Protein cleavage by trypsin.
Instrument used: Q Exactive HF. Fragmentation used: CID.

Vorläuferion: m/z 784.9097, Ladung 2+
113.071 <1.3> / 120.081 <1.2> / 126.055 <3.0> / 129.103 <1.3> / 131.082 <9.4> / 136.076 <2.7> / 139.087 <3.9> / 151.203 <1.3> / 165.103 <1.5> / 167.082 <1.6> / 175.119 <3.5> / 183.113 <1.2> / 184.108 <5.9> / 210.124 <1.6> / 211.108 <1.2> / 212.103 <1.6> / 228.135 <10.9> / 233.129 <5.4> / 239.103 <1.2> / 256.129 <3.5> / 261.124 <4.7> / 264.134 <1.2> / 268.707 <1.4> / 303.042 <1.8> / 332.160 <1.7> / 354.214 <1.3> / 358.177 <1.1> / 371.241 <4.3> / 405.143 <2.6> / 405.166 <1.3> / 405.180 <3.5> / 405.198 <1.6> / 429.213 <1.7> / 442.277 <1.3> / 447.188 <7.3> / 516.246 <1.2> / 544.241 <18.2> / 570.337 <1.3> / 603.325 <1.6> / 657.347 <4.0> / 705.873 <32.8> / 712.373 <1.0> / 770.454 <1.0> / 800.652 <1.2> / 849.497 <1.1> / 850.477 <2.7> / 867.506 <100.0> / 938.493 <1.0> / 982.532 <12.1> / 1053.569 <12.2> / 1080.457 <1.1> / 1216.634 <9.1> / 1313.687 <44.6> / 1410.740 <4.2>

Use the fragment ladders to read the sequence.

The precursor's neutral mass is 1567.805 Da, given m/z 784.9097 and charge 2+.

For the y series, read from the C-terminus and start from water plus a proton (19.018):
y1 175.119: +156.101 = R
y3 371.241: +196.122 = a mass that would fit P + V
y4 442.277: +71.036 = A
y5 570.337: +128.060 = Q
y7 770.454: +200.117 = a mass that would fit L/I + S, or T + V
y8 867.506: +97.052 = P
y9 982.532: +115.026 = D
y10 1053.569: +71.037 = A
y11 1216.634: +163.065 = Y
y12 1313.687: +97.053 = P
y13 1410.740: +97.053 = P
MH+ minus the last y ion: 158.07 = T with the terminal +57.02

b series, reading in from the N-terminus, initial value a proton (1.007):
b? 256.129: +255.122 = a gap, not read here
b? 516.246: +260.117 = a mass that would fit L/I + M(+15.99), or P + Y

These steps get as far as [Carbamidomethyl]-TPPYADP[200.117 Da]QA[196.122 Da]R, leaving the gaps open.

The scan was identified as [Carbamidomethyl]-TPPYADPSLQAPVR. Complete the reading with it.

The gap of 200.117 is SL, calculated 200.116.
The gap of 196.122 is PV, calculated 196.121.
Total: 1567.799 Da calculated, 1567.805 Da from the precursor.

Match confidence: fairly high, 85%
Peaks accounted for:
175.119 → y1 +R
371.241 → y3 +PV
442.277 → y4 +A
570.337 → y5 +Q
770.454 → y7 +SL
867.506 → y8 +P
982.532 → y9 +D
1053.569 → y10 +A
1216.634 → y11 +Y
1313.687 → y12 +P
657.347 → y12^2+
1410.740 → y13 +P
705.873 → y13^2+
256.129 → b2 +[Carbamidomethyl]-TP
516.246 → b4 +PY
354.214 → y3-NH3
849.497 → y8-H2O
850.477 → y8-NH3
131.082 → a1
228.135 → a2
233.129 → int. PY-CO
261.124 → int. PY
332.160 → int. PYA
358.177 → int. PPY
429.213 → int. PPYA
447.188 → int. PYAD
544.241 → int. PPYAD
136.076 → Y immonium